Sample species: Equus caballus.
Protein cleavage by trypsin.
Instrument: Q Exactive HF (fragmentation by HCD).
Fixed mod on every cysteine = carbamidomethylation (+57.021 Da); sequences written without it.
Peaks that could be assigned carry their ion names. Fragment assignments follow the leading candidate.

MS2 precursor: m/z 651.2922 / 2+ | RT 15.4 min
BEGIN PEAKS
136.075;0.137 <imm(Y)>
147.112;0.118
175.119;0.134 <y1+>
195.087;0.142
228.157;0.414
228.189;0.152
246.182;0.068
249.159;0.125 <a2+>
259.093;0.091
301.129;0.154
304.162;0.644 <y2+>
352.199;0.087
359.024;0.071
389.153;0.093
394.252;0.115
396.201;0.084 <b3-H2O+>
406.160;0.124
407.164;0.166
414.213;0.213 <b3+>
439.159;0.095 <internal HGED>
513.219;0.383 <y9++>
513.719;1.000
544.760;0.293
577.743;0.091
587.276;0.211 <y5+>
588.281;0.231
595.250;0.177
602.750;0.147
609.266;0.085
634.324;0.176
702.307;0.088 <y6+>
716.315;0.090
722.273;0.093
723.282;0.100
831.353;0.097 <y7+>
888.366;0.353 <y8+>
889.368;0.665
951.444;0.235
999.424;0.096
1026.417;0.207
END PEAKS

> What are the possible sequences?
IYHGEDAPDER
Estimated probability: 99%
Other contenders: none

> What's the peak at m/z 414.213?
That's b3+ at m/z 414.213, in other words the first 3 residues (IYH), charge 1+.

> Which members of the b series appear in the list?
b3.

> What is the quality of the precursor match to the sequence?
Against the calculated m/z of 651.2915, the error is +1.1 ppm.

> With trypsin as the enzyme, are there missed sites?
None present.